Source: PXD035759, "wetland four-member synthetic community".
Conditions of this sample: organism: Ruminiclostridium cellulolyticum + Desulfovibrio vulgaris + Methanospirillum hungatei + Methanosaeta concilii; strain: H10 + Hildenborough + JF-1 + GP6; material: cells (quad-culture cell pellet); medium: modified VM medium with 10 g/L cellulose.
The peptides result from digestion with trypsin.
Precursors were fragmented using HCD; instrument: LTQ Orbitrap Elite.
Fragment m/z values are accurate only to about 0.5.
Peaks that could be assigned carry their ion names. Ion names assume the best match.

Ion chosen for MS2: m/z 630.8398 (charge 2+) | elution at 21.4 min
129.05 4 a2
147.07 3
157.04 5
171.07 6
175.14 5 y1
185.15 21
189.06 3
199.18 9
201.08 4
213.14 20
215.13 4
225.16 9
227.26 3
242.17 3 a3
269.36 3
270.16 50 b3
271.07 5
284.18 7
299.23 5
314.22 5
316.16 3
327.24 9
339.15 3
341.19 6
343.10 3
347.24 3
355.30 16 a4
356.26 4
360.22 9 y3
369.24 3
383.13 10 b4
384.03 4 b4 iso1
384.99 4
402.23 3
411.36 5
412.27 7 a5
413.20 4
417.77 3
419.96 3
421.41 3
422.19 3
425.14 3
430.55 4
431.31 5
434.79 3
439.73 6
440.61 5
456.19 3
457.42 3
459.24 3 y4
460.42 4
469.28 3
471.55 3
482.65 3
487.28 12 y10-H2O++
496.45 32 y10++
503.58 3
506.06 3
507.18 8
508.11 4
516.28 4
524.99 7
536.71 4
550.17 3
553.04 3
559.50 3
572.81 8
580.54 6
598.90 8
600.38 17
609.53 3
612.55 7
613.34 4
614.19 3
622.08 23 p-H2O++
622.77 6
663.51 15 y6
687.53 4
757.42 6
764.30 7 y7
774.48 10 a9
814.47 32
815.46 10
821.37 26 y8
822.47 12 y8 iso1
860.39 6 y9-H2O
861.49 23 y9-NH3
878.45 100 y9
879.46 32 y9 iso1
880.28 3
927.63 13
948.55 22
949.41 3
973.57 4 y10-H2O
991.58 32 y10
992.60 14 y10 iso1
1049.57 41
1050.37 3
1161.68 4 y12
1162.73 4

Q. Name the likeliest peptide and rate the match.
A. VGIIGGTGM(+15.99)VGQR (very high)